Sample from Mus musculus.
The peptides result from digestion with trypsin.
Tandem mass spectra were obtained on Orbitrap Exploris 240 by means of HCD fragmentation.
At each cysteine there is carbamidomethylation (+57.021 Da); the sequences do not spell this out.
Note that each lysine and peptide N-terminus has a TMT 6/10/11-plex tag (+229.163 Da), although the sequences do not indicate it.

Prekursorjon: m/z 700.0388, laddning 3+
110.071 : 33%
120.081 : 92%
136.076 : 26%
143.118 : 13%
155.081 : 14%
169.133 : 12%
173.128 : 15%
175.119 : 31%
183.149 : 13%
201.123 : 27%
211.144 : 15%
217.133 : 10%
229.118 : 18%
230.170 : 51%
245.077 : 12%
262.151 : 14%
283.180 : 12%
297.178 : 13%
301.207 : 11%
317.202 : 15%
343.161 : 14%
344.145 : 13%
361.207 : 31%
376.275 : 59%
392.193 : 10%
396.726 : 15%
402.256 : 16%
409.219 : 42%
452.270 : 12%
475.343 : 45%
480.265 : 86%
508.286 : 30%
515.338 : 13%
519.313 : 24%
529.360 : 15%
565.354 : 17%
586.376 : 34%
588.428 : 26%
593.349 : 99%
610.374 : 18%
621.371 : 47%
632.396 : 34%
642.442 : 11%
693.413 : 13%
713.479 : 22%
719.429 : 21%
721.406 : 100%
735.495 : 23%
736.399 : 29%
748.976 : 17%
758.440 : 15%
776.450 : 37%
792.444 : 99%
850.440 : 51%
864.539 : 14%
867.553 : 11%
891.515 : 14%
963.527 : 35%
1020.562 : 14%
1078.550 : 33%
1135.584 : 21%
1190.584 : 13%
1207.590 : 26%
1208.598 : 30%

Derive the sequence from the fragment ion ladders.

Neutral mass 2097.095 Da (precursor m/z 700.0388, 3+).

y ions: C-terminus first, starting mass water plus a proton (19.018):
y1 175.119: +156.101 = R
y2 262.151: +87.032 = S
y3 409.219: +147.068 = F
y4 508.286: +99.067 = V
y5 621.371: +113.085 = L/I
y6 736.399: +115.028 = D
y7 850.440: +114.041 = N
y8 963.527: +113.087 = L/I
y9 1078.550: +115.023 = D
y10 1207.590: +129.040 = E
Remainder from the last y ion to MH+: 890.51 = an unassigned stretch

From a start of one proton (1.007), the b ions read from the N-terminal end:
b1 317.202: +316.195 = S with the terminal +229.16
b2 480.265: +163.063 = Y
b3 593.349: +113.084 = L/I
b4 721.406: +128.057 = Q
b5 792.444: +71.038 = A
b6 891.515: +99.071 = V
b7 1020.562: +129.047 = E
b8 1135.584: +115.022 = D

SYIQAVEDLNDLVFSR, calculated mass 2097.095 Da, is the peptide that was matched. The mass differences alone cannot distinguish L from I.

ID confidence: 0.99
Annotation:
mz,ion
721.406,b4
593.349,b3
792.444,b5
120.081,Imm-F
480.265,b2
850.440,y7
230.170,cleaved tag
621.371,y5
409.219,y3
963.527,y8
1078.550,y9
175.119,y1
1208.598,y10 isotope
508.286,y4
736.399,y6
201.123,internal VE-28
1207.590,y10
136.076,Imm-Y
1135.584,b8
229.118,internal VE
565.354,a3
317.202,b1
891.515,b6
1020.562,b7
343.161,internal DLN
262.151,y2
693.413,a4
344.145,internal VED
245.077,internal ED
452.270,a2
392.193,y3-17